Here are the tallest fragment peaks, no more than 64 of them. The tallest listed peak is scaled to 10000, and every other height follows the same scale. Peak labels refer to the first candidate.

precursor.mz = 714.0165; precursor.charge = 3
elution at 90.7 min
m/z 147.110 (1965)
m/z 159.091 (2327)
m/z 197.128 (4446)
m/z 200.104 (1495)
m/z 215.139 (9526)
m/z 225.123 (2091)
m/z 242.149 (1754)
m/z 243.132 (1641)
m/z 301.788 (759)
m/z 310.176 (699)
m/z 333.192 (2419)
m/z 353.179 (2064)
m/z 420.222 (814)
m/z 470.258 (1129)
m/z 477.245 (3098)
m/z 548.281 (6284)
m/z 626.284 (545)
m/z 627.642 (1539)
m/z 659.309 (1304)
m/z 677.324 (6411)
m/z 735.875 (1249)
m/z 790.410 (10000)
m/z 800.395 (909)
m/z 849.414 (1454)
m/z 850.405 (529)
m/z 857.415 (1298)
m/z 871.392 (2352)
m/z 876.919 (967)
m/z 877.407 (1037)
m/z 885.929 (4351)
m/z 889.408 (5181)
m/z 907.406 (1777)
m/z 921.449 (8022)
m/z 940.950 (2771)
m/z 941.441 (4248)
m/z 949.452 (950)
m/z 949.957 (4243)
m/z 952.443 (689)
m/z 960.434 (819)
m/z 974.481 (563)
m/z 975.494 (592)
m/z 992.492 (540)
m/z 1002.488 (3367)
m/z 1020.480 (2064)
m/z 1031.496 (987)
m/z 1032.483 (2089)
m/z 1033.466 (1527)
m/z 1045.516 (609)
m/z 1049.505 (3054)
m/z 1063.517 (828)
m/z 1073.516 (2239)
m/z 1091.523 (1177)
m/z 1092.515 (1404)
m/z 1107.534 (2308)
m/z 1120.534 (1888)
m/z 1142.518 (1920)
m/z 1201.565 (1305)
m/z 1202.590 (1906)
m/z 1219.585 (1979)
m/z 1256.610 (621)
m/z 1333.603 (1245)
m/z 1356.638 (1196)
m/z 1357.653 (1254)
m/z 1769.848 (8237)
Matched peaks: y1 +K (147.110), y2 +W (333.192), y3 +S (420.222), y4 +G (477.245), y5 +A (548.281), y6 +E (677.324), y7 +L (790.410), y8 +M (921.449), y9 +Q (1049.505), y10 +A (1120.534), y16 (1769.848), y17^2+ +Q (949.452), b2 +EL (243.132), b8 (907.406), b9 +L (1020.480), b10 +A (1091.523), b11 +Q (1219.585), y6-H2O (659.309), y9-H2O (1031.496), y9-NH3 (1032.483), y16-NH3^2+ (876.919), y17-NH3^2+ (940.950), b2-H2O (225.123), b3-H2O (353.179), b8-H2O (889.408), b9-H2O (1002.488), b10-H2O (1073.516), b11-H2O (1201.565), b12-NH3 (1333.603), a2 (215.139), a9 (992.492), internal AQ (200.104), internal LQ (242.149), imm. W (159.091)
Suggested sequence: ELQGNELTLAQMLEAGSWK with a sodium ion in place of a proton (+21.982 Da) (unlocalised)
Assignment confidence: high
Species: Sordaria macrospora
Observed mass: 2139.028 Da

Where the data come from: The sample under study is from Sordaria macrospora. Conditions of this sample: strain: R19027 (wild type); genotype: wild type; genome: PRJNA391581; material: mycelium; time: 7 days; medium: BMM liquid medium; method: trypsin digestion, pH 8. Digestion enzyme: trypsin.